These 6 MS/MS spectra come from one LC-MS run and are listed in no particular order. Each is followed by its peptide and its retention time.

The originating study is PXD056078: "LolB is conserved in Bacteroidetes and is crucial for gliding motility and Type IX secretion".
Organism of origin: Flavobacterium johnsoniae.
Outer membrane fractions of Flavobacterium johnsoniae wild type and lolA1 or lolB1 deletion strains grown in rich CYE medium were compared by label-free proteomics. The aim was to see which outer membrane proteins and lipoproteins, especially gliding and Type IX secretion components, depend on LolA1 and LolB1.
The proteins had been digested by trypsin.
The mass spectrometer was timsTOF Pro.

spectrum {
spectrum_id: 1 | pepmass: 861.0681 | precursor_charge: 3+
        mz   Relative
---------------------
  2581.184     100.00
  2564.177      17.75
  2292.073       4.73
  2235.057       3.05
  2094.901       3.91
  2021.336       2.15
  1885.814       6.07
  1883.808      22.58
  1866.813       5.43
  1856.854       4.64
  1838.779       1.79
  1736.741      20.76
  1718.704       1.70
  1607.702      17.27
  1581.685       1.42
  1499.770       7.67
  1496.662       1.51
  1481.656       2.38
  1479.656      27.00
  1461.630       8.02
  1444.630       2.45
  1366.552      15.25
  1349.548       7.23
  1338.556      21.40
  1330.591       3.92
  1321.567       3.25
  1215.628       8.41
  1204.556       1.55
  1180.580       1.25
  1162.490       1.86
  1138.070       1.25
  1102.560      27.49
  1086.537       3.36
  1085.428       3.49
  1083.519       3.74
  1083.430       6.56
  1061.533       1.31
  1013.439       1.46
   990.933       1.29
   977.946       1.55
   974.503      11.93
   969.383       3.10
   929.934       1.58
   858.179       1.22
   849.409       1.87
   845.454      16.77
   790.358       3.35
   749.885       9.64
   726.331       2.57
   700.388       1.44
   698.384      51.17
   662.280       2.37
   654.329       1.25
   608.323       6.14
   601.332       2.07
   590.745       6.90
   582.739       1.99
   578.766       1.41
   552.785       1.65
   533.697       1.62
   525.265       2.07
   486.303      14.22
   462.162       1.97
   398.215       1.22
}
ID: TGMGDGQHANNPWLQEFPDPITR (confident)
Marked peaks: 2581.184 -> precursor; 698.384 -> y6; 1102.560 -> y9; 1479.656 -> b14; 1883.808 -> b17; 1338.556 -> a13; 1736.741 -> b16; 1607.702 -> b15; 845.454 -> y7; 1366.552 -> b13; 486.303 -> y4; 974.503 -> y8; 749.885 -> y12 2+; 1215.628 -> y10; 1461.630 -> b14-H2O; 1349.548 -> b13-NH3; 590.745 -> b12 2+; 1083.430 -> b11; 608.323 -> y10 2+; 1866.813 -> b17-NH3; 2292.073 -> y20; 969.383 -> b10; 2235.057 -> y19; 601.332 -> y5; 462.162 -> b5; 1162.490 -> b12-H2O; 1718.704 -> b16-H2O; 533.697 -> b11-NH3 2+; 990.933 -> b18 2+; 654.329 -> int(PWLQE)
RT (min): 45.3

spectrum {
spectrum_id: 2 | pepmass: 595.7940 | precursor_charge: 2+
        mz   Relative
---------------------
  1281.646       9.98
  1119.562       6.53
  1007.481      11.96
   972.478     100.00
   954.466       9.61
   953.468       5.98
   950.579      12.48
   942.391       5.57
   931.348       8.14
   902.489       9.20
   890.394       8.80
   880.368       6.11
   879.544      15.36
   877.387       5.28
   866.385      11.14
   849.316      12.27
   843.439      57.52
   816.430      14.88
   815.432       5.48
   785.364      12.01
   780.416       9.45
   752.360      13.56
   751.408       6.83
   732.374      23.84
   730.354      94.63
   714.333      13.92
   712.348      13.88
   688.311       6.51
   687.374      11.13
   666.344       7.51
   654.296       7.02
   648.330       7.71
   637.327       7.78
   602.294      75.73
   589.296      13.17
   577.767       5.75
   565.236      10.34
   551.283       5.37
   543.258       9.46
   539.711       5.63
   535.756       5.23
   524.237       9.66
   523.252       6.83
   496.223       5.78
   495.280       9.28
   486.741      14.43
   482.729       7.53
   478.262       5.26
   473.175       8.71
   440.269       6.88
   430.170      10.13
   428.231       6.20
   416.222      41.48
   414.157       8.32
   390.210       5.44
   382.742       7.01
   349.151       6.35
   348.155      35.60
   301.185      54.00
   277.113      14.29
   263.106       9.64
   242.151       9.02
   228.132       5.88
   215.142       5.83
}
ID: AFELQWDPGK (confident)
Marked peaks: 972.478 -> y8; 730.354 -> y6; 602.294 -> y5; 843.439 -> y7; 301.185 -> y3; 416.222 -> y4; 348.155 -> b3; 486.741 -> y8 2+; 712.348 -> y6-H2O; 589.296 -> b5; 430.170 -> int(QWD); 954.466 -> y8-H2O; 543.258 -> int(LQWD); 242.151 -> int(LQ); 890.394 -> b7; 1119.562 -> y9; 428.231 -> int(LQW)
RT (min): 40.0

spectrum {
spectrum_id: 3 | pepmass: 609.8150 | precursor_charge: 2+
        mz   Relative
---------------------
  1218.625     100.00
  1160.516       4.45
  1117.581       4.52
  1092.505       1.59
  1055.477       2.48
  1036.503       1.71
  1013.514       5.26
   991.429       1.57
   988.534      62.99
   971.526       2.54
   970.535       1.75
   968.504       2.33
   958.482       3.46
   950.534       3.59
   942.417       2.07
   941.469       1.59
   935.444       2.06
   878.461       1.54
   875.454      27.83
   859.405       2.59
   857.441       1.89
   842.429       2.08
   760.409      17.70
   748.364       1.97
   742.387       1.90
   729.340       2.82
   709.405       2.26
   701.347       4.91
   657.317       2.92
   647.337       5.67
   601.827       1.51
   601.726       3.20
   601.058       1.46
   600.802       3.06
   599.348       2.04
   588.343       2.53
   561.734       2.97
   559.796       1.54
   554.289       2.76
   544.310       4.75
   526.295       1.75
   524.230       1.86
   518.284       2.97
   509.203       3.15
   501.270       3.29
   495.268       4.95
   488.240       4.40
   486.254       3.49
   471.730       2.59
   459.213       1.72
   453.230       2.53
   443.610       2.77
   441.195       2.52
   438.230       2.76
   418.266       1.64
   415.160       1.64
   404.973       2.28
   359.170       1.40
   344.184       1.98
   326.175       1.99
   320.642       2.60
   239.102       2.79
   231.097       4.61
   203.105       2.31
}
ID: TEIDIEKENK (confident)
Marked peaks: 1218.625 -> precursor; 988.534 -> y8; 875.454 -> y7; 760.409 -> y6; 647.337 -> y5; 701.347 -> b6; 231.097 -> b2; 1117.581 -> y9; 486.254 -> y8-NH3 2+; 958.482 -> b8; 501.270 -> y4-NH3; 600.802 -> precursor-H2O 2+; 438.230 -> y7 2+; 554.289 -> b5-H2O; 971.526 -> y8-NH3; 441.195 -> b4-H2O; 1055.477 -> b9-NH3; 203.105 -> a2; 326.175 -> b3-H2O; 344.184 -> b3; 857.441 -> y7-H2O; 970.535 -> y8-H2O; 459.213 -> b4; 941.469 -> b8-NH3
RT (min): 15.7

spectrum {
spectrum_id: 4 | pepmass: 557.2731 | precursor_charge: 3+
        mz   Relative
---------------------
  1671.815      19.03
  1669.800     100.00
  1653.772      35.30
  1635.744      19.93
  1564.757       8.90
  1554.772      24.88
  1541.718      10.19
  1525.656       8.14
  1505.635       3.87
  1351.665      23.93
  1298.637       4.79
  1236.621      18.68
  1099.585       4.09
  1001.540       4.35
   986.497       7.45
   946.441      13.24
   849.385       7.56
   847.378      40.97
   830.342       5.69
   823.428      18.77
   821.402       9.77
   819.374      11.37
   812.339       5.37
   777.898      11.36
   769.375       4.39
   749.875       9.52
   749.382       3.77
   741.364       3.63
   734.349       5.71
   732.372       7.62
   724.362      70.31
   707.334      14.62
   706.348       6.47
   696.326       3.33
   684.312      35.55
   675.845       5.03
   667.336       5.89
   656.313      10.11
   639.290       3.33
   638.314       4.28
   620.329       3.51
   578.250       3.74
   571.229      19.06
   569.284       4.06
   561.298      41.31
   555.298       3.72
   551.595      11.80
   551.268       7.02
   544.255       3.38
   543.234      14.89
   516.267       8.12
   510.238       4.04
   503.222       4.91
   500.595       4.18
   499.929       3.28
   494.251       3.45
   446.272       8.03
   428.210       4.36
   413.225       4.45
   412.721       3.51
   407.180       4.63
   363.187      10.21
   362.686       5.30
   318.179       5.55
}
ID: DGFNHIYVYDKNGK (confident)
Marked peaks: 1669.800 -> precursor; 724.362 -> y6; 561.298 -> y5; 847.378 -> b7; 684.312 -> b6; 1554.772 -> y13; 571.229 -> b5; 823.428 -> y7; 1236.621 -> y10; 543.234 -> a5; 707.334 -> y6-NH3; 946.441 -> b8; 551.595 -> precursor-NH3 3+; 777.898 -> y13 2+; 656.313 -> a6; 446.272 -> y4; 986.497 -> y8; 551.268 -> precursor-H2O 3+; 706.348 -> y6-H2O; 667.336 -> y11-NH3 2+; 830.342 -> b7-NH3; 318.179 -> y3; 362.686 -> y6 2+; 675.845 -> y11 2+; 769.375 -> y13-NH3 2+; 1099.585 -> y9; 749.382 -> y12 2+
RT (min): 24.3

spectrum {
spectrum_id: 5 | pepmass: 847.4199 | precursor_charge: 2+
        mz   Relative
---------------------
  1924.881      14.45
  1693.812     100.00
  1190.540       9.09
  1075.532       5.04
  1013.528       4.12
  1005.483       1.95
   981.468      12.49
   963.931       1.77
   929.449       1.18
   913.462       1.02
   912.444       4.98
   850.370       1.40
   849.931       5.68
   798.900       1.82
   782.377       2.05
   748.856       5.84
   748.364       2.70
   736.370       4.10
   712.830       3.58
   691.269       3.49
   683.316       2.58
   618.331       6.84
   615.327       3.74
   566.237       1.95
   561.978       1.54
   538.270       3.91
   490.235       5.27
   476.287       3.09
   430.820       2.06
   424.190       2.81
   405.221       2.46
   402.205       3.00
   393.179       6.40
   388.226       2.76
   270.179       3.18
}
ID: VVAAYDYFFKPMDK (confident)
Marked peaks: 1190.540 -> y9; 618.331 -> y5; 393.179 -> y3; 490.235 -> y4; 1075.532 -> y8; 538.270 -> y8 2+; 712.830 -> y11 2+; 270.179 -> b3; 748.364 -> y12 2+; 782.377 -> b7; 929.449 -> b8
RT (min): 42.8

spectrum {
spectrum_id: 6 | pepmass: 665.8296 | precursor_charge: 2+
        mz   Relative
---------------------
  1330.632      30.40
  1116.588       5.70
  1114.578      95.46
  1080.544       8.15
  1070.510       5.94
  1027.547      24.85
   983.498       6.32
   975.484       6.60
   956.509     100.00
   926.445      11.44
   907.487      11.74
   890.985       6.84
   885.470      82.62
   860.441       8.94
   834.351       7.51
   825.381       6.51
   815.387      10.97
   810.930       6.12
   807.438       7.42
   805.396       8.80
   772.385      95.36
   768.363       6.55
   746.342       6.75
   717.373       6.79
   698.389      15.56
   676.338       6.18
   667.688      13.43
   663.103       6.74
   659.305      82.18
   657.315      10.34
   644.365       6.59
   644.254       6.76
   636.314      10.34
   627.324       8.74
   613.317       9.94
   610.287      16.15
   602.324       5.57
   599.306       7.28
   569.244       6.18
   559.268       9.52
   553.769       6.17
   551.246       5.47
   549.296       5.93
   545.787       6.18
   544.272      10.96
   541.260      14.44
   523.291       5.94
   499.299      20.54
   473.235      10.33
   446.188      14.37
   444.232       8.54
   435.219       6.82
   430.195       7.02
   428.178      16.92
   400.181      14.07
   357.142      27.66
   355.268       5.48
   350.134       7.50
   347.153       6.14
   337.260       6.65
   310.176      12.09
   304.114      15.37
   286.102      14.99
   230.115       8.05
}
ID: SESAALIDAYYK (confident)
Marked peaks: 956.509 -> y8; 1114.578 -> y10; 772.385 -> y6; 885.470 -> y7; 659.305 -> y5; 357.142 -> b4-H2O; 1027.547 -> y9; 428.178 -> b5-H2O; 304.114 -> b3; 286.102 -> b3-H2O; 541.260 -> b6-H2O; 446.188 -> b5; 310.176 -> y2; 544.272 -> y4; 657.315 -> precursor-NH3 2+; 473.235 -> y3; 559.268 -> b6; 230.115 -> int(SAA); 350.134 -> int(DAY)
RT (min): 33.5